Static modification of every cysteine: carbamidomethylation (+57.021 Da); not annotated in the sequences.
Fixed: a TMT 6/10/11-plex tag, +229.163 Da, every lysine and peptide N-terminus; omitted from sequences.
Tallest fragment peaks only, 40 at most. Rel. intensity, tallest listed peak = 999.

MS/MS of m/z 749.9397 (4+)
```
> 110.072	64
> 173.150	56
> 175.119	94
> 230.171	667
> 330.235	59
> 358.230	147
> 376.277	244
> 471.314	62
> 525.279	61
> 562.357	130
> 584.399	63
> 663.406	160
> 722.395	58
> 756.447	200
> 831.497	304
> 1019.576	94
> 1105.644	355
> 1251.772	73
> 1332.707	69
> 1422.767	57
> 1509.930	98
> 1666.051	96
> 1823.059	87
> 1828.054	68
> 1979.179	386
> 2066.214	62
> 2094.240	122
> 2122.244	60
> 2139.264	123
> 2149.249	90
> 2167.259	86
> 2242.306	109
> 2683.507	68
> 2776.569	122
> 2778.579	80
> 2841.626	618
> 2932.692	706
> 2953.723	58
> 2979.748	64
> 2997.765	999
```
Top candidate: QGLLDKHGKPTDSTPATWK (prob. 90%)
Modified residues: only the fixed ones
Matched intensity: 30%
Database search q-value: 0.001
Organism: Homo sapiens
Precursor neutral mass: 2995.730 Da
Order not fixed by the main ion series: G2-D5, K6-K9, P10-D12, S13-T14, P15-A16
Labelled peaks: 110.072 = H immonium, 230.171 = whole tag, 330.235 = a1+, 358.230 = b1+, 376.277 = y1+, 562.357 = y2+, 663.406 = y3+, 756.447 = b5+, 831.497 = y5+, 1019.576 = y7+, 1332.707 = y10+

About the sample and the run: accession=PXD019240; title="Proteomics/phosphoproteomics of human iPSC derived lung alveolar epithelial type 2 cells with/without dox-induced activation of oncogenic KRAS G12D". Sample organism: Homo sapiens. Experimental condition: strain: iPSC line with NKX2-1 GFP and SFTPC tdTomato reporters; material: iPSC-derived alveolar epithelial type 2 cells; genotype: doxycycline-inducible KRAS G12D in AAVS1; extract: whole proteome; tmt mix: doxycycline vs vehicle. Protease used: trypsin. The data come from Q Exactive HF-X. Fragment peaks have been charge-reduced to 1+ wherever their charge could be determined.